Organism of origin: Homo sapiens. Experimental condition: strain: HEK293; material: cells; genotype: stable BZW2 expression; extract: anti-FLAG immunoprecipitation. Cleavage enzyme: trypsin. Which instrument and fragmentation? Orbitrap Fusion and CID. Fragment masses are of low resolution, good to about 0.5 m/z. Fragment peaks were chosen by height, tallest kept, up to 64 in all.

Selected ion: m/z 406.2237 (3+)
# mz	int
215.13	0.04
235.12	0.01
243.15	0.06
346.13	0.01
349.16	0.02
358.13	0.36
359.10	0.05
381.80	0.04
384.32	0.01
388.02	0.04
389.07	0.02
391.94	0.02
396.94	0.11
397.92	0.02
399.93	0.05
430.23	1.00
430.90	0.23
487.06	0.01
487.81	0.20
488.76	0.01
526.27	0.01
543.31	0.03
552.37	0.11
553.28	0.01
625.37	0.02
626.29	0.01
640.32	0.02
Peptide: LEDPHVDIIR(+10)
How sure: very high, 99%
Modifications: a heavy SILAC label on R10
Elemental formula: C47[13C]6H87N11[15N]4O17
Share of listed intensity explained: 75%
Bond coverage: 4 of 9
Source protein: Transmembrane protein 43 (TMEM43, Q9BTV4)
Position in protein: 211-220
Neutral mass: 1215.649 Da
Stretches of unproven order: H5-R10
Interpreted peaks: 381.80 (y6++) | 430.23 (y7++) | 487.81 (y8++) | 552.37 (y9++) | 243.15 (b2) | 358.13 (b3) | 543.31 (y9-H2O++) | 215.13 (a2) | 359.10 (b3 13C)